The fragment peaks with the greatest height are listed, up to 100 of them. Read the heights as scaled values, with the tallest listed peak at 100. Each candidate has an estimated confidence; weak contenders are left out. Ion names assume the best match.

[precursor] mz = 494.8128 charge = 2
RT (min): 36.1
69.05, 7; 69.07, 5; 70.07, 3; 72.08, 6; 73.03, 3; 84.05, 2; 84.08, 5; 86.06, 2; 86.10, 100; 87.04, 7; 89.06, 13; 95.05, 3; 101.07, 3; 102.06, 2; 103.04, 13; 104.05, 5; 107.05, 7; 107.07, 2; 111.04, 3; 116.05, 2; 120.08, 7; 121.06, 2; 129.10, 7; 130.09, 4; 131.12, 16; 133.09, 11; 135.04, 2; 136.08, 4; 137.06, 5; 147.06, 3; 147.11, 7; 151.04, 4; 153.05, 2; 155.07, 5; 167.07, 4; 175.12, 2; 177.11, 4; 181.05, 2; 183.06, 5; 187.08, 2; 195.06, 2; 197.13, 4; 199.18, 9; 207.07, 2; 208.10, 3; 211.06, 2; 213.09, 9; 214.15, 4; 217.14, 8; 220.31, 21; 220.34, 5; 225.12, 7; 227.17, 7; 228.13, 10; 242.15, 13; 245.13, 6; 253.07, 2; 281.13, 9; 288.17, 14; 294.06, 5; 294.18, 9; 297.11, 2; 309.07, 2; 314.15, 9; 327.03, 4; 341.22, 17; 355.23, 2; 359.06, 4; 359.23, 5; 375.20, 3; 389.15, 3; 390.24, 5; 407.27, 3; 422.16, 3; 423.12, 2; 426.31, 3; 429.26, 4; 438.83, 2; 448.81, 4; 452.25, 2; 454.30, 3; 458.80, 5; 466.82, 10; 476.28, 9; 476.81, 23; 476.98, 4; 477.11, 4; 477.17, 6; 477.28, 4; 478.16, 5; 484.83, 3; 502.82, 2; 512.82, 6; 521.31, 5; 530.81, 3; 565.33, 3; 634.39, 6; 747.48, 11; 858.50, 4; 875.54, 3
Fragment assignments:
147.11 y1+ +K
294.18 y2+ +F
407.27 y3+ +L
521.31 y4+ +N
634.39 y5+ +L
747.48 y6+ +I
875.54 y7+ +Q
242.15 b2+ +IQ
355.23 b3+ +I
129.10 y1-H2O+
130.09 y1-NH3+
390.24 y3-NH3+
858.50 y7-NH3+
225.12 b2-NH3+
565.33 b5-NH3+
214.15 a2+
341.22 internal-ILN
375.20 internal-NLF
454.30 internal-ILNL
84.05 imm. Q-NH3
84.08 imm. K-NH3
86.10 imm. L/I
101.07 imm. Q
120.08 imm. F
Sequences that fit:
  IQILNLFK - very strong
PTMs: none; Chemical formula: C48H81N11O11; Monoisotopic mass: 987.6117 Da; Matched intensity: 36%; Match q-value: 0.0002; Taxon: Plasmodium falciparum; Neutral mass: 987.611 Da

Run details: Species sampled: Plasmodium falciparum 3D7. The protease used was trypsin. These are HCD spectra acquired on Q Exactive HF.